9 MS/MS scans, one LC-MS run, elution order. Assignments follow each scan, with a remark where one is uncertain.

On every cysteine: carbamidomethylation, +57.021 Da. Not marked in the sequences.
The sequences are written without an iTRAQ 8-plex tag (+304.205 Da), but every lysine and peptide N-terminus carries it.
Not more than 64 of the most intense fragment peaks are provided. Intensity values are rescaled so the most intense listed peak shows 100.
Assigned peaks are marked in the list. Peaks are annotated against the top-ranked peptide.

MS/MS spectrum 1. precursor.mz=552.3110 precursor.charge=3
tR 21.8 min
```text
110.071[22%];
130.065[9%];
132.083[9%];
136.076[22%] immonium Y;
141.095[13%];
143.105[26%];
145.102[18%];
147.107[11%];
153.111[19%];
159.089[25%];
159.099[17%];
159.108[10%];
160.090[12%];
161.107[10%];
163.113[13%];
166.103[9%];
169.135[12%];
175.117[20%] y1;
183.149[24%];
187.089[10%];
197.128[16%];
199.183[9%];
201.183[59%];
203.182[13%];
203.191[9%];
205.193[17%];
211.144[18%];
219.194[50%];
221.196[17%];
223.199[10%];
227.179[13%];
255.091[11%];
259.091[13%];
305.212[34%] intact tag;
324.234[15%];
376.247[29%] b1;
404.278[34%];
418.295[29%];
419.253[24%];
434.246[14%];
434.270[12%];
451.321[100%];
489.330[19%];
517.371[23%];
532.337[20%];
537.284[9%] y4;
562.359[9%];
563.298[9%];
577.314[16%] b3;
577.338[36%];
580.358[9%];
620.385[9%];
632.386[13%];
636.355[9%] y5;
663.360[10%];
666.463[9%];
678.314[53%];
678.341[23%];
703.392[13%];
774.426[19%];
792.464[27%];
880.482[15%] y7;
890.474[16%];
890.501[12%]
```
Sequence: ASNPVIMVQAYR at M+2
Certainty: 0.25
Lower-ranked matches: VLEEDWQK - 0.25; ASN[+0.9840]PVIMVQAYR at M+1 - 0.20; anything else - 0.30
Measured neutral mass: 1653.911 Da (M+2 peak)

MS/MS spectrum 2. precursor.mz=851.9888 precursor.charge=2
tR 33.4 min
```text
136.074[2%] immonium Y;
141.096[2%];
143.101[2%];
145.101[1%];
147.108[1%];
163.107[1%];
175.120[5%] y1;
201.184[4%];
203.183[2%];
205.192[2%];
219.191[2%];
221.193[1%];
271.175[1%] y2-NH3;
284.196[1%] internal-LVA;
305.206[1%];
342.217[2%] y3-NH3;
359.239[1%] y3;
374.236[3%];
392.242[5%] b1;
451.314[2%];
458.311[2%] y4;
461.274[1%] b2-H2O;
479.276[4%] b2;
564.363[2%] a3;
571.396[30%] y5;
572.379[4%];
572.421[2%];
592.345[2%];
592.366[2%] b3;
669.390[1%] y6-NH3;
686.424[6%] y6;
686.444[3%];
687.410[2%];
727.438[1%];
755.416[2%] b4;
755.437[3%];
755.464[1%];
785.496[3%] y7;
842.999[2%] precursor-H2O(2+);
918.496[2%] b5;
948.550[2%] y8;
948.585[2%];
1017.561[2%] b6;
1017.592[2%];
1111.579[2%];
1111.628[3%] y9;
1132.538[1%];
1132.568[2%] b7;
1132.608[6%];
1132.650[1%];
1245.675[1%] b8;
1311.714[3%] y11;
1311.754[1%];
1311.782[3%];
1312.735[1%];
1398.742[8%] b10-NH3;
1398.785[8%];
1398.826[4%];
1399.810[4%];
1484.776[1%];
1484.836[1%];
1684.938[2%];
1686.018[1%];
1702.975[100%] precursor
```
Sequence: SSLYYVN[+0.9840]LVAIR
Certainty: 0.99
Modified residues: deamidation on N7; Monoisotopic mass: 1701.9608 Da; Precursor error: +1.3 ppm; Backbone bonds with an ion: 10 of 11; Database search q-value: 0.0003; Measured neutral mass: 1701.963 Da

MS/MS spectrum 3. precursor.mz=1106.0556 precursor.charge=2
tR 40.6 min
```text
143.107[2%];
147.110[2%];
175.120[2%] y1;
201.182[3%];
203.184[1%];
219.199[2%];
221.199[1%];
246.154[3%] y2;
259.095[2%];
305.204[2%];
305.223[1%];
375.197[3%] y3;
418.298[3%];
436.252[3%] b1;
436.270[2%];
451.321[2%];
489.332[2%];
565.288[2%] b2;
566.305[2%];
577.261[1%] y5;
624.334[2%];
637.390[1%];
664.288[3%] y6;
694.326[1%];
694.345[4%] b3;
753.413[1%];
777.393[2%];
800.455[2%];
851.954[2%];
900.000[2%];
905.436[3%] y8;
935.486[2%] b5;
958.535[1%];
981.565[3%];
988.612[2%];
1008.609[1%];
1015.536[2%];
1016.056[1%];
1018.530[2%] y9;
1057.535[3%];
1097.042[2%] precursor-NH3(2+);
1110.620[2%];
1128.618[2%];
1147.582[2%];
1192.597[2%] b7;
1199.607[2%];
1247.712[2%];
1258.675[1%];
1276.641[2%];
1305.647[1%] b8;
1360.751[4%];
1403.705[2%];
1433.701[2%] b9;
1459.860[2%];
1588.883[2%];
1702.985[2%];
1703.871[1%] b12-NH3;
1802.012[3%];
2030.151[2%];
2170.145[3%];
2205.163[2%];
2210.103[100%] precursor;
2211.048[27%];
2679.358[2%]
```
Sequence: MEELQQELQLSSDEAR at M+1
Certainty: 0.90
Modified residues: only the fixed ones; Monoisotopic mass: 2209.0839 Da; Backbone bonds with an ion: 12 of 15; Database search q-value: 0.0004; Measured neutral mass: 2210.097 Da (M+1 peak)

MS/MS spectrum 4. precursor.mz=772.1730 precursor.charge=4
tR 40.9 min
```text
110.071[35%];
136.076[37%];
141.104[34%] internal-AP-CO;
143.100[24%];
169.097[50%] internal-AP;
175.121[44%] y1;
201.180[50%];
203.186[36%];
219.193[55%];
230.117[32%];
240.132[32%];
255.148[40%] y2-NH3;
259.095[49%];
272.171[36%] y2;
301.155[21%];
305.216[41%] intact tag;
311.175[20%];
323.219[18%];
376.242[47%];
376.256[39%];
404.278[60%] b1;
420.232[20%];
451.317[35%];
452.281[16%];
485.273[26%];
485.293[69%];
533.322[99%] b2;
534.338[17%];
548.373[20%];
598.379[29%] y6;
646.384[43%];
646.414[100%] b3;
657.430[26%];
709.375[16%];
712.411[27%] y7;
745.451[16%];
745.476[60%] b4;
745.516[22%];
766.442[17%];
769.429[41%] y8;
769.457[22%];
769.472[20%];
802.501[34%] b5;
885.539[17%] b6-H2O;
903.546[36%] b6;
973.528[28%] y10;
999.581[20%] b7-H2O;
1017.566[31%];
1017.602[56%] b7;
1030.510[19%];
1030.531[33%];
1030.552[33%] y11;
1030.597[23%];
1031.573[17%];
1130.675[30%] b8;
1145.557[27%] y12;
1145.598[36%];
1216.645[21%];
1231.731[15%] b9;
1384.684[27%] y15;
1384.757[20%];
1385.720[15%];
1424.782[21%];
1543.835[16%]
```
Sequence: VEIVGTNITTQAVAPAAN[+0.9840]GGFGNLGGVPR
Certainty: 0.85
Lower-ranked matches: anything else - 0.15
Modified residues: deamidation on N18; Monoisotopic mass: 3084.6511 Da; Precursor error: +3.8 ppm; Backbone bonds with an ion: 18 of 28; Taxon: Arachis hypogaea; Measured neutral mass: 3084.663 Da

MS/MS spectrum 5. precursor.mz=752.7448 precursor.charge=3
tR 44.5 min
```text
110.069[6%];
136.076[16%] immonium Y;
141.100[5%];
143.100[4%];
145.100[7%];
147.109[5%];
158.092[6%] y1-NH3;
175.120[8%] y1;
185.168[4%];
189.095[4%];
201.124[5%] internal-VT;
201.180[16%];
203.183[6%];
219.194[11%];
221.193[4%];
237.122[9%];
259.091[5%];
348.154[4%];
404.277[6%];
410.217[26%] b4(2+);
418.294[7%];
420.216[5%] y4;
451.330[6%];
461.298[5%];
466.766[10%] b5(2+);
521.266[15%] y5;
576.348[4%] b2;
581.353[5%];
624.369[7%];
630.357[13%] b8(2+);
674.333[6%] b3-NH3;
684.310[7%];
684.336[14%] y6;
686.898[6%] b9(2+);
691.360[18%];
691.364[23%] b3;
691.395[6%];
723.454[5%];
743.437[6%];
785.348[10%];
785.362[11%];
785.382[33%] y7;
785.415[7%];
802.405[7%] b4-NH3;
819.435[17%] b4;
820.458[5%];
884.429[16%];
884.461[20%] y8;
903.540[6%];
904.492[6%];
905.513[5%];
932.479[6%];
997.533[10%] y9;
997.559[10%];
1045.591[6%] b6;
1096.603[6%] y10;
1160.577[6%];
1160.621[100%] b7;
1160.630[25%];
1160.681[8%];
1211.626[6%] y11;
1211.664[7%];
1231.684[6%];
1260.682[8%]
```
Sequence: RDDQILN[+0.9840]VLVTYTASSR
Certainty: 0.99
Modified residues: deamidation on N7; Monoisotopic mass: 2255.2064 Da; Precursor error: +2.7 ppm; Backbone bonds with an ion: 13 of 16; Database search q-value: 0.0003; Measured neutral mass: 2255.213 Da

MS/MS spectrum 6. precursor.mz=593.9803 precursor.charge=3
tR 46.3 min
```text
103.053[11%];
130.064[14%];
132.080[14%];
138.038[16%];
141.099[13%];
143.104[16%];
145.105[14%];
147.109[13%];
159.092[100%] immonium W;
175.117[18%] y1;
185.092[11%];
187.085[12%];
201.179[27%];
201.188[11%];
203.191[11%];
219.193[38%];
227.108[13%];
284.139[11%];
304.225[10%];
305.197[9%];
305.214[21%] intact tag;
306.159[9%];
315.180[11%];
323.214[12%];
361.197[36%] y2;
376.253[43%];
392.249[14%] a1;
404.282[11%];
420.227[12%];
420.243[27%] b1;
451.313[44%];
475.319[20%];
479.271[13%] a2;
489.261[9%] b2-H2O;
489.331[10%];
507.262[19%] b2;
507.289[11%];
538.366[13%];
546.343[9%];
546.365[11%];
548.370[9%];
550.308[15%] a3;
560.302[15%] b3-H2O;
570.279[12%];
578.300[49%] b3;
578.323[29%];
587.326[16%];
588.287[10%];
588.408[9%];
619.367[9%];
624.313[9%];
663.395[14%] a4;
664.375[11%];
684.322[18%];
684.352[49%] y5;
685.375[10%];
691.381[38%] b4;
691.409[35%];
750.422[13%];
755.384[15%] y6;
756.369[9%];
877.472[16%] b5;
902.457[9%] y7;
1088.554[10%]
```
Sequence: DSALWFAPPEWR at M+1
Certainty: 0.99
Modified residues: only the fixed ones; Monoisotopic mass: 1777.9095 Da; Backbone bonds with an ion: 9 of 11; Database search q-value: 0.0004; Measured neutral mass: 1778.919 Da (M+1 peak)

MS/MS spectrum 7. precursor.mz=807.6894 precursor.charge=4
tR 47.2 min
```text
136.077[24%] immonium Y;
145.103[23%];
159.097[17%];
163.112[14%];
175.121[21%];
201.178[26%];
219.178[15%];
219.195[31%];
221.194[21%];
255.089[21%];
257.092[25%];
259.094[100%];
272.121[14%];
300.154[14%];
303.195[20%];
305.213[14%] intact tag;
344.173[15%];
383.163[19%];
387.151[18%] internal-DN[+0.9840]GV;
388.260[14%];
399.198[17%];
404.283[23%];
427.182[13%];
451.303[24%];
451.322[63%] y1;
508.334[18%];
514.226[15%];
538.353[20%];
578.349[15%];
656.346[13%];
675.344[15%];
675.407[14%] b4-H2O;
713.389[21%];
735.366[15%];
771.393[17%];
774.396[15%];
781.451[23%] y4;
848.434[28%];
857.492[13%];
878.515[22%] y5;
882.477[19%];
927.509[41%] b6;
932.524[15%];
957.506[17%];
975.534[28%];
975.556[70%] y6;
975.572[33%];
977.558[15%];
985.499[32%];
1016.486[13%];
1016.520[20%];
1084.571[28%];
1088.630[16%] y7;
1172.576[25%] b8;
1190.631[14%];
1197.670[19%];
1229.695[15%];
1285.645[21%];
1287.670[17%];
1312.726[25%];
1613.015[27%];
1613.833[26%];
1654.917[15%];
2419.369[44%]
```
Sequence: TVSTYAMNLQQLDN[+0.9840]GVVIPPSGWK
Certainty: 0.60
Lower-ranked matches: TVSTYAMNLQQLDNGVVIPPSGWK at M+1 - 0.25; anything else - 0.15
The extra dalton could be deamidation or an isotope peak.
Measured neutral mass: 3226.728 Da

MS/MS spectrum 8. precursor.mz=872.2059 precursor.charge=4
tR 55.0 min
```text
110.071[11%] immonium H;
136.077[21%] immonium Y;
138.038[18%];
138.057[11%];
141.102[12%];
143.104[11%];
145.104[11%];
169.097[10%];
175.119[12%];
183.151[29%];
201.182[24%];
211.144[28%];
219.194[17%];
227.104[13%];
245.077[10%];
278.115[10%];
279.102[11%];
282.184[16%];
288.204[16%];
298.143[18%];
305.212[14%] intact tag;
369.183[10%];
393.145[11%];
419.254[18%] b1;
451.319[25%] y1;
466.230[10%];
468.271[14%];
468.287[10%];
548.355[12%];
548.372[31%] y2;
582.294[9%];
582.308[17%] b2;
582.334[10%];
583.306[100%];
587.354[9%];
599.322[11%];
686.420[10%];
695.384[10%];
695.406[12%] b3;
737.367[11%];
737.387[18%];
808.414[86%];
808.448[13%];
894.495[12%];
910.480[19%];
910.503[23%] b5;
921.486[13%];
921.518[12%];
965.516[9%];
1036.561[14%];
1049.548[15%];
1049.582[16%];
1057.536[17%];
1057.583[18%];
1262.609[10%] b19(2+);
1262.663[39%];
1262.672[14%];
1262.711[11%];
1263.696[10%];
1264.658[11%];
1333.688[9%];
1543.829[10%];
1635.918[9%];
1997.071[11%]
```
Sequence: NYLSQFVVAPDFDENDVEHWLLPK at M+2
Certainty: 0.45
Lower-ranked matches: NYLSQFVVAPDFDEN[+0.9840]DVEHWLLPK at M+1 - 0.10; anything else - 0.45
The extra dalton could be deamidation or an isotope peak.
Measured neutral mass: 3484.794 Da (M+2 peak)

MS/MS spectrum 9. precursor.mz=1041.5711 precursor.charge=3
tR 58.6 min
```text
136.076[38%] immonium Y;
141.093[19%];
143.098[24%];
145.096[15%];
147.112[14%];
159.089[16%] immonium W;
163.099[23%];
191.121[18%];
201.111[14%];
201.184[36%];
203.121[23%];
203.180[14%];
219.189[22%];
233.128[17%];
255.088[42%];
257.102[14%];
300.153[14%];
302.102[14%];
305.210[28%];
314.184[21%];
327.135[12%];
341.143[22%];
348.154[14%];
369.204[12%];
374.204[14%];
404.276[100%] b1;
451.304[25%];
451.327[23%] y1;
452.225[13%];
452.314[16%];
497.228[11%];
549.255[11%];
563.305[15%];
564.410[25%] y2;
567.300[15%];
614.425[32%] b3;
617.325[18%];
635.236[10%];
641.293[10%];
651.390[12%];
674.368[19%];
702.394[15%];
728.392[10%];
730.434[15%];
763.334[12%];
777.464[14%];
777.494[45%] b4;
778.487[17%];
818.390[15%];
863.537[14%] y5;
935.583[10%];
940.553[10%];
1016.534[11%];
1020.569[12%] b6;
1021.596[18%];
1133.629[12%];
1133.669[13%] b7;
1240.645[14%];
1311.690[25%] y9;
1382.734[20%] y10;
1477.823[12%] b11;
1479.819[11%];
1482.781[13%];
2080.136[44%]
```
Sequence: VPLYWGITADGYVAFADDADILK at M+1
Certainty: 0.99
Modified residues: only the fixed ones; Monoisotopic mass: 3120.6633 Da; Backbone bonds with an ion: 11 of 22; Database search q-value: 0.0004; Measured neutral mass: 3121.691 Da (M+1 peak)

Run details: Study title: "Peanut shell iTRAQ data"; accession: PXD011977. Sample source (organism): Arachis hypogaea. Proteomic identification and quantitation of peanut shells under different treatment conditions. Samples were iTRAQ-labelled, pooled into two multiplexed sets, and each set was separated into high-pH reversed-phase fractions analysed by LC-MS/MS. Conditions of this sample: run type: fraction series; material: shell; extract: high-pH reversed-phase peptide fraction; itraq channels: mixed treatment conditions. Peptides were generated by digestion with trypsin. Acquisition was done on TripleTOF 5600.